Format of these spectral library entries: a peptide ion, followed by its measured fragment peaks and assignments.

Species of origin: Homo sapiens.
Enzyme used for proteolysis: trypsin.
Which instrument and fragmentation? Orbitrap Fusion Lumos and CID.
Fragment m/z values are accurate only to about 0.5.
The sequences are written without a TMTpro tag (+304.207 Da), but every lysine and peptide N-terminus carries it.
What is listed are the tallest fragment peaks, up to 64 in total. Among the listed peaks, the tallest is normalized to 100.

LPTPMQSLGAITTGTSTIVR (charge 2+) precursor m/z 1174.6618
390.12 12 a1+
417.03 3
418.17 25 b1+
419.09 5 b1+ 13C
572.33 3
588.34 3 a3+
616.15 4 b3+
617.12 5
730.02 3
733.43 6 y7+
834.31 4 y8+
844.33 4 b5+
860.42 2
910.79 2
917.93 3
935.43 5 y9+
936.25 4 y9+ 13C
937.09 3
966.30 11 y19++
973.40 3
1001.67 2
1048.80 6
1056.16 4
1059.62 5 b7+
1060.51 2 b7+ 13C
1070.92 2
1094.57 6
1115.79 2
1120.23 2
1132.59 4
1144.76 4 a8+
1147.78 4
1152.99 8
1154.61 4 b8-H2O+
1157.04 7
1166.05 4
1177.36 7
1229.56 2 b9+
1266.32 3
1290.71 11
1300.50 3 b10+
1301.54 2 b10+ 13C
1304.39 3
1336.67 3
1376.68 7 y14+
1377.78 6 y14+ 13C
1413.74 5 b11+
1414.73 4 b11+ 13C
1504.88 2 y15+
1505.87 5
1515.86 3
1615.75 3 b13+
1628.89 3
1732.82 15 y17+
1733.77 29
1734.80 4
1834.70 3
1887.51 4
1913.45 5
1914.42 5
1930.47 21
1931.50 100
1932.44 18
1933.43 4
Estimated probability: 99%

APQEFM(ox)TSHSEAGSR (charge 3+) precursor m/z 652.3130
321.17 2
365.50 2
376.06 5 b1+
390.13 2 y4+
415.81 2
419.16 10
420.15 2
439.33 3
451.14 11
452.18 19 y12+++
466.21 2
519.15 2
570.01 7
587.22 2
593.23 3
601.60 2
603.85 2
604.79 2
606.19 7 y6+
607.34 5
608.27 4
613.32 12 y11++
614.66 3
616.21 4
619.51 3
620.24 7
621.05 4
625.23 22
630.34 3
631.15 100
632.96 3
634.18 7
634.92 10
638.18 3
640.55 4
643.54 22
646.35 20 precursor-H2O+++
666.85 2
675.39 2 b9++
719.22 2
730.33 9 b4+
731.37 3 b4+ 13C
743.04 7
783.18 6
790.57 3
819.25 2
830.19 2 y8+
831.21 3
862.87 2
865.66 2
867.73 2
869.09 2
877.23 3 b5+
885.06 4
886.12 3
897.83 5
898.52 3
899.15 2
899.90 4
900.66 3
901.37 2
931.25 3 y9+
1010.34 2
1148.87 2
Estimated probability: 99%

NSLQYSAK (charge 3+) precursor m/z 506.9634
173.17 2
266.08 16
281.13 4
287.10 2
296.12 2
304.09 2
305.29 6
310.10 5
311.12 6
321.05 2
336.18 3
360.89 2
373.21 2
374.19 14 b4++
377.80 3
386.68 22 y4++
401.92 2
402.71 3
404.79 2
409.68 7
412.70 3
414.02 2
433.06 2
433.85 2
441.86 5
450.30 16
451.17 77 y1+
452.04 10 y1+ 13C
453.08 2
455.63 47 b5++
461.71 2
474.06 2
475.07 9
477.14 2
478.88 2
481.39 2
484.62 3
485.39 6
486.82 2
489.01 12
490.26 34 b6-H2O++
495.17 4
497.51 10
498.37 10 y6-H2O++
499.23 53 b6++
500.85 33 precursor-H2O+++
501.50 2
517.35 2
521.21 3
522.25 27 y2+
523.24 3 y2+ 13C
524.88 3
525.73 100 b7-H2O++
526.78 2
534.64 16 b7++
591.32 2
609.30 19 y3+
610.21 3 y3+ 13C
619.21 11 b3+
695.18 2
746.47 2
747.37 17 b4+
748.29 6 b4+ 13C
772.24 5
Estimated probability: 99%

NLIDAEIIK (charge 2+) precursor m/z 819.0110
451.13 32 y1+
532.24 29 b2+
564.22 17 y2+
620.56 11
628.00 12
630.45 10
636.89 10
645.28 14 b3+
656.84 13
671.26 18
676.31 12
677.41 14 y3+
679.66 16
682.09 12
689.09 16
697.26 15
701.03 9
703.35 10
719.05 36
720.54 21
727.17 11
729.72 15
738.99 15
742.92 9
752.46 15
753.28 12
755.03 11
756.71 15
760.25 50 b4+
761.87 12
763.57 9
765.39 23
766.70 9
768.72 32
772.53 21
775.06 17
776.98 11
778.04 23
778.78 17
782.99 38
786.98 18
788.77 10
795.16 13
797.69 10
798.91 37
799.89 22
801.05 100
803.96 18
806.22 9
808.52 10
809.74 41 precursor-H2O++
810.61 10
831.49 9
877.45 13 y5+
888.03 12
901.58 10
959.50 17
960.36 24 b6+
992.15 9
1073.49 24 b7+
1186.46 35 b8+
1476.67 13
1481.80 21
1483.10 9
Estimated probability: 99%